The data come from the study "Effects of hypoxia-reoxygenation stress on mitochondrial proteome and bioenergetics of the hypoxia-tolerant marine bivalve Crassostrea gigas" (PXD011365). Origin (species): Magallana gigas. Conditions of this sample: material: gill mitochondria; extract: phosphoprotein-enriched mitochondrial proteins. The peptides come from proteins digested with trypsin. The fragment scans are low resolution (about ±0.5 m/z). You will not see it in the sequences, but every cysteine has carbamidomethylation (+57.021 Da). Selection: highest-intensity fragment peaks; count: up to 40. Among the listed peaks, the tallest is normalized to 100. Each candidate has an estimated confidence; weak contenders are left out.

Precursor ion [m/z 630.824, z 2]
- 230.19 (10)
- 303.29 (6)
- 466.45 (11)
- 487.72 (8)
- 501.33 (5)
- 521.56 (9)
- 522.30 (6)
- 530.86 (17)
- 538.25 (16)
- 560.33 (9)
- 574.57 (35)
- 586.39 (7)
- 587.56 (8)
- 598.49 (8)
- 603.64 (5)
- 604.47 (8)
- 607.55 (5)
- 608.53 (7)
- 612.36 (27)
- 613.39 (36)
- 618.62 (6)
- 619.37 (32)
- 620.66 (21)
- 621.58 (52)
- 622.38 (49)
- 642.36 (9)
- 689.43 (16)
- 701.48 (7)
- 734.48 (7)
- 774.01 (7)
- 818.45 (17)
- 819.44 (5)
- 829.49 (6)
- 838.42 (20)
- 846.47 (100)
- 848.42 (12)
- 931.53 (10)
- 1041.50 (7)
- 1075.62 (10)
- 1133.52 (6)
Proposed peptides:
1. LSELEEQERK	high
Modifications: none | Matched intensity: 30% | Bond coverage: 8 of 9 | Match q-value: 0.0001 | Observed mass: 1259.633 Da | Residues whose order the peaks leave open: R9-K10
Explained peaks:
y2 303.29
y4 560.33
y5 689.43
y6 818.45
y7 931.53
y7^2 466.45
y8^2 530.86
y9^2 574.57
b6 701.48
b7 829.49
precursor-18^2 621.58
y6+i 819.44